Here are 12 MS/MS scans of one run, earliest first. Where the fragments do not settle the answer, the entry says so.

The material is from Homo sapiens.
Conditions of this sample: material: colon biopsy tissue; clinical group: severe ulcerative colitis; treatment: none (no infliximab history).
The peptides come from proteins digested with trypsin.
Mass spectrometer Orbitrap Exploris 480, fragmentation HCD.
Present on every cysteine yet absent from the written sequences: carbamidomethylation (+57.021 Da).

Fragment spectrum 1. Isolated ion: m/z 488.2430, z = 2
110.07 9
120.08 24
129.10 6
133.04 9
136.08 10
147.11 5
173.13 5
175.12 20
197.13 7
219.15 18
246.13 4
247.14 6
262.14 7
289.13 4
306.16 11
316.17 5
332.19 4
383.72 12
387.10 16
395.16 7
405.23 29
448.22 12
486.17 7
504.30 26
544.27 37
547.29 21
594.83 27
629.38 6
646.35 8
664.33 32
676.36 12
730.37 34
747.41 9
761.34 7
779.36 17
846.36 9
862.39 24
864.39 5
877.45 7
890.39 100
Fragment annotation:
ion	m/z
y(5)	664.33
y(3)	405.23
y(4)	504.30
y(7)	862.39
y(1)	175.12
y(6)	779.36
y(2)	306.16
imm. C(cam)	133.04
y(6)-H2O	761.34
b(2)	197.13
y(2)-NH3	289.13
Peptide candidates:
  LT[Dehydrated]DCVVMR	0.85

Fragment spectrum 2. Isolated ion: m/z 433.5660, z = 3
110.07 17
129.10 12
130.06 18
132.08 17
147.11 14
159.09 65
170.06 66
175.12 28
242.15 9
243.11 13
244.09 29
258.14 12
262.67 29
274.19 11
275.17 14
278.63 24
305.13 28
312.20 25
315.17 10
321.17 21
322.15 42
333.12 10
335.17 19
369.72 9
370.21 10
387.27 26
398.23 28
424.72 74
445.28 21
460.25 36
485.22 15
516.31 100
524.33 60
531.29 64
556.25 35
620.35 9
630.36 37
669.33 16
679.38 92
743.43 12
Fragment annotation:
ion	m/z
y(5)	531.29
y(6)	630.36
y(4)	460.25
b(5)	556.25
y(1)	175.12
b(5) 2+	278.63
b(6) 2+	335.17
imm. H	110.07
b(6)	669.33
b(4)	485.22
b(4) 2+	243.11
y(7)	743.43
int(AGI)	242.15
Peptide candidates:
  PYSHALVAGIDR	0.99

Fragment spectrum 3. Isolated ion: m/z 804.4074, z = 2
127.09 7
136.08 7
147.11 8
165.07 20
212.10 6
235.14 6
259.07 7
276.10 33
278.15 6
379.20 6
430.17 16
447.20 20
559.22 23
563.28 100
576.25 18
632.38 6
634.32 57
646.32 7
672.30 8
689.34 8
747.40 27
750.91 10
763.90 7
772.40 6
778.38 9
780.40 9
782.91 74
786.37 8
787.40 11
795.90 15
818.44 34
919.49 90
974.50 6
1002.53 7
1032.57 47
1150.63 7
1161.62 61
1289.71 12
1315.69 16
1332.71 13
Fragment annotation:
ion	m/z
y(5)	563.28
y(9)	919.49
y(11)	1161.62
y(6)	634.32
y(10)	1032.57
y(8)	818.44
b(2)	276.10
y(7)	747.40
b(4)-NH3	559.22
b(3)	447.20
b(4)	576.25
b(3)-NH3	430.17
y(12)-NH3	1315.69
p-NH3 2+	795.90
y(12)	1332.71
b(5)-NH3	672.30
y(1)	147.11
b(2)-NH3	259.07
y(3)	379.20
y(2)	278.15
b(2)-CH4SO	212.10
b(8)	974.50
Peptide candidates:
  M[Oxidation]QK[Carbamyl]EITALAPSTMK	0.90

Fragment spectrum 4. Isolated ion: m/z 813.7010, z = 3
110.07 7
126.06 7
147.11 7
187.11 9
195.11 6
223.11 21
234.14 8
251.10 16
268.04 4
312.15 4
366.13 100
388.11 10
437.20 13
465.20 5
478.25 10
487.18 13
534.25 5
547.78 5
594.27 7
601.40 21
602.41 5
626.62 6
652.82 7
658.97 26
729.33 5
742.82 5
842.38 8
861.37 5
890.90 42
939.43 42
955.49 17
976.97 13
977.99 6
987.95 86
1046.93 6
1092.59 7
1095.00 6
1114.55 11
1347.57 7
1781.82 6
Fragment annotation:
ion	m/z
b(3)	366.13
y(17) 2+	987.95
y(16) 2+	939.43
y(15) 2+	890.90
a(2)	223.11
y(8)	955.49
b(2)	251.10
a(4)	437.20
y(8) 2+	478.25
y(14) 2+	842.38
y(2)	234.14
imm. H	110.07
y(1)	147.11
y(11) 2+	652.82
b(12)	1347.57
y(19) 2+	1095.00
int(PP)	195.11
b(18) 2+	1046.93
b(13) 2+	742.82
b(4)	465.20
int(DVP)	312.15
Peptide candidates:
  SYDVPPPPMEPDHPFYSNISK plus a sodium ion in place of a proton (+21.982 Da), site not determined	0.90

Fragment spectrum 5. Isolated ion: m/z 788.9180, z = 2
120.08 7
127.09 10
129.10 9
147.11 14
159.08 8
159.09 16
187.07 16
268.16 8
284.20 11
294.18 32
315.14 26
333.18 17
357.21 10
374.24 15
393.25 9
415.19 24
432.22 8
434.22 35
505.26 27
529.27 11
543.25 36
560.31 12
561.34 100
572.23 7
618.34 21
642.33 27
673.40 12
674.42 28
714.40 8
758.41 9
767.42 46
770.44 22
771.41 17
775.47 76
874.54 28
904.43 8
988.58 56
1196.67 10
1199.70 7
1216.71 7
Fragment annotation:
ion	m/z
y(5)	561.34
y(7)	775.47
y(9)	988.58
y(2)	294.18
y(8)	874.54
y(6)	674.42
b(13) 2+	642.33
b(2)	187.07
y(1)	147.11
y(1)-H2O	129.10
y(3)	393.25
a(2)	159.08
int(PAV)	268.16
imm. F	120.08
b(6)-NH3	572.23
y(11)	1216.71
Peptide candidates:
  GESSGK[Carbamyl]NVTLPAVFK	0.90

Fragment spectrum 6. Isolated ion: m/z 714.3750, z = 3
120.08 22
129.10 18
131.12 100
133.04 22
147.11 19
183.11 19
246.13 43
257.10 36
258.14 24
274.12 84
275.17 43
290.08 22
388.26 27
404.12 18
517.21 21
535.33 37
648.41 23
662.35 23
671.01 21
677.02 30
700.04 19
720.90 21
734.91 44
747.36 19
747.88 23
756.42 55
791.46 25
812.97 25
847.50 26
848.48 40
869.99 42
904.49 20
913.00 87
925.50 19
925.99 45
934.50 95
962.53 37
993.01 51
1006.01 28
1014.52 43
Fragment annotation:
ion	m/z
y(16) 2+	934.50
b(2)	274.12
y(13) 2+	756.42
y(16)-NH3 2+	925.99
y(17) 2+	1014.52
y(2)	275.17
a(2)	246.13
y(15) 2+	869.99
y(4)	535.33
y(8)	962.53
y(17)-NH3 2+	1006.01
y(3)	388.26
y(7)	847.50
y(14) 2+	812.97
y(2)-NH3	258.14
y(5)	648.41
int(CE)	290.08
imm. F	120.08
imm. C(cam)	133.04
y(12) 2+	720.90
b(4)	517.21
b(13) 2+	747.36
y(16)-H2O 2+	925.50
y(1)	147.11
y(1)-H2O	129.10
int(CEN)	404.12
Peptide candidates:
  LCENIAGHLK[Carbamyl]DAQIFIQK	0.60
  LCENIAGHLK[Carbamyl]DAQLFIQK	0.20
These differ only by I and L, which have the same mass.

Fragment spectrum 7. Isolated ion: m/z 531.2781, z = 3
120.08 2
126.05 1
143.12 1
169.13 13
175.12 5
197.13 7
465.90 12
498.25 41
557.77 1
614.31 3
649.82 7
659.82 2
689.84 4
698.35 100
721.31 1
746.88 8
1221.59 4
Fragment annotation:
ion	m/z
y(12) 2+	698.35
y(13) 3+	498.25
a(2)	169.13
y(12) 3+	465.90
y(13) 2+	746.88
b(2)	197.13
y(11) 2+	649.82
y(1)	175.12
y(12)-NH3 2+	689.84
y(10) 2+	614.31
imm. F	120.08
y(9) 2+	557.77
Peptide candidates:
  VPPAINQFTQALDR + a sodium ion in place of a proton (+21.982 Da) (site open)	0.40

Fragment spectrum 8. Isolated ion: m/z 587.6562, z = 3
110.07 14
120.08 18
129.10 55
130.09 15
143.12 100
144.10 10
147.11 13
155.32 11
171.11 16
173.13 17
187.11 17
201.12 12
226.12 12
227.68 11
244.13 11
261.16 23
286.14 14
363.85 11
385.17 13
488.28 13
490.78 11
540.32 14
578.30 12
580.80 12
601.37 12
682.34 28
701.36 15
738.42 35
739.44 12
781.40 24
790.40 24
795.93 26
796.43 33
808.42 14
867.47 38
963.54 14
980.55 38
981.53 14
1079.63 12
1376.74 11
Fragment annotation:
ion	m/z
a(2)	143.12
y(1)-H2O	129.10
y(8)	980.55
y(7)	867.47
y(6)	738.42
b(7)	682.34
y(14) 2+	795.93
b(8)	781.40
y(2)	261.16
int(SL-CO)	173.13
b(2)	171.11
b(13) 2+	701.36
y(1)-NH3	130.09
y(8)-NH3	963.54
y(9) 2+	540.32
imm. H	110.07
b(3)	286.14
y(1)	147.11
y(4)	488.28
int(SL)	201.12
y(5)	601.37
b(11) 2+	580.80
y(9)	1079.63
y(12)	1376.74
y(2)-NH3	244.13
y(8) 2+	490.78
Peptide candidates:
  GLDVD[Dehydrated]SLVIEHIQVNK	0.55
  GLDVDS[Dehydrated]LVIEHIQVNK	0.35
Too few site-determining ions to place the modification firmly.

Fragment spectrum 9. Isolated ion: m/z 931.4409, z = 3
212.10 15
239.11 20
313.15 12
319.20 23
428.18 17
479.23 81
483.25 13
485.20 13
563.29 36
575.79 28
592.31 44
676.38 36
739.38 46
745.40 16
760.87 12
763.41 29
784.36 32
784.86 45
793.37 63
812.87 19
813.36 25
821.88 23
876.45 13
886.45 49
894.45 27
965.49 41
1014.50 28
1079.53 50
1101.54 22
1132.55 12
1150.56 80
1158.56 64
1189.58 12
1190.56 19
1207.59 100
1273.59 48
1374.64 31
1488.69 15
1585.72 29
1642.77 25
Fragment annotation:
ion	m/z
b(13)	1207.59
y(4)	479.23
b(12)	1150.56
y(10)	1158.56
y(14) 2+	793.37
b(11)	1079.53
y(7)	886.45
y(11)	1273.59
y(6)	739.38
y(14)-NH3 2+	784.86
y(5)	592.31
b(10)	965.49
b(7)	676.38
b(6)	563.29
y(14)-H2O 2+	784.36
y(12)	1374.64
y(14)	1585.72
b(8)	763.41
y(8)	1014.50
b(12) 2+	575.79
b(9)	894.45
y(15)-NH3 2+	813.36
y(3)	319.20
y(15) 2+	821.88
y(9)	1101.54
b(2)	239.11
y(15)-H2O 2+	812.87
b(13)-NH3	1190.56
int(PNTN[Deamidated])	428.18
b(8)-H2O	745.40
int(PN)	212.10
y(13)	1488.69
b(10) 2+	483.25
int(PNTN[Deamidated]G)	485.20
b(9)-H2O	876.45
b(13)-H2O	1189.58
int(PNT)	313.15
b(12)-H2O	1132.55
Peptide candidates:
  HTGPGILSMANAGPNTN[Deamidated]GSQFFICTAK	0.99

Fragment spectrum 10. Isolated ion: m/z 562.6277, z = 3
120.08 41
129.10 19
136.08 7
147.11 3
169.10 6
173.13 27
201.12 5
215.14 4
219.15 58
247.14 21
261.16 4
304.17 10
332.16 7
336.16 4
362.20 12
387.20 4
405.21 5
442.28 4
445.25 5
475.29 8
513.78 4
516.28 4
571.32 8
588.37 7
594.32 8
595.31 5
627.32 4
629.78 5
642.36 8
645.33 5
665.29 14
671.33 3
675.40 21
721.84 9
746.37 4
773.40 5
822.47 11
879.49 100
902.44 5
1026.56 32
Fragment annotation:
ion	m/z
y(5)	571.32
y(6)	642.36
y(8)	902.44
y(7)	773.40
y(4)	442.28
y(7) 2+	387.20
b(6)	671.33
Peptide candidates:
  TQEQLALEMAELT[Dehydrated]AR	0.35

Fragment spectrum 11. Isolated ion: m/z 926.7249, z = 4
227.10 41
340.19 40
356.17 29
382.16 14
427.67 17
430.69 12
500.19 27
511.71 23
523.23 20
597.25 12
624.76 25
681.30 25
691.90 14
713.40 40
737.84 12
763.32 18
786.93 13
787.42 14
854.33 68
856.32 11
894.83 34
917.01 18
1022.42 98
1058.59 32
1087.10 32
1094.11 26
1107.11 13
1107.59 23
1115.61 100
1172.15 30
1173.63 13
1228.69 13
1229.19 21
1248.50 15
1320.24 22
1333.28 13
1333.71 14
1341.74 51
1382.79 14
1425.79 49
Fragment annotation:
ion	m/z
y(20) 2+	1115.61
b(9)	1022.42
b(7)	854.33
y(24) 2+	1341.74
y(12)	1425.79
int(PE)	227.10
int(PEL)	340.19
y(12) 2+	713.40
y(24) 3+	894.83
y(18) 2+	1058.59
y(19) 2+	1087.10
y(21) 2+	1172.15
b(4)	500.19
b(12) 2+	681.30
b(11) 2+	624.76
b(9) 2+	511.71
y(22) 2+ 13C	1229.19
int(PPCPA)	523.23
y(15) 2+	917.01
b(7) 2+	427.67
b(11)	1248.50
y(20)-NH3 2+	1107.11
y(13) 2+	786.93
y(22) 2+	1228.69
b(5)	597.25
b(13) 2+	737.84
Peptide candidates:
  THTCPPCPAPELLGGPSVFLFPPK[Carbamyl]PKDTLMISR	0.25
  THTCPPCPAPELLGGPSVFLFPPKPK[Carbamyl]DTLMISR	0.10
Too few site-determining ions to place the modification firmly.

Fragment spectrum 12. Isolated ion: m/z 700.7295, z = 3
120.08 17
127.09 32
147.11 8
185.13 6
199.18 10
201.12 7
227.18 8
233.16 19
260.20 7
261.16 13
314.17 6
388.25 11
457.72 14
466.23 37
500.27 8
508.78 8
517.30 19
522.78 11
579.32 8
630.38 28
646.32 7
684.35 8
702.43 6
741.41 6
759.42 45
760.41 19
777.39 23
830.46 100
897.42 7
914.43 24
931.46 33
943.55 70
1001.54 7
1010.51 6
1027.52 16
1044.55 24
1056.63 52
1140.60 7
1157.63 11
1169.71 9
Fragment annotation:
ion	m/z
y(7)	830.46
y(8)	943.55
y(9)	1056.63
y(6)	759.42
b(7) 2+	466.23
b(7)	931.46
y(5)	630.38
b(8)	1044.55
b(7)-NH3	914.43
y(4)	517.30
a(2)	233.16
imm. F	120.08
b(8)-NH3	1027.52
b(7)-NH3 2+	457.72
b(2)	261.16
b(8) 2+	522.78
y(3)	388.25
b(9)	1157.63
int(IL-CO)	199.18
y(10)	1169.71
y(4)-NH3	500.27
y(1)	147.11
int(IL)	227.18
b(9) 2+	579.32
b(5)	646.32
b(9)-NH3	1140.60
y(2)	260.20
y(6)-H2O	741.41
int(LA)	185.13
int(LAE)	314.17
Peptide candidates:
  FLEQQNK[Carbamyl]ILLAELEQLK	0.90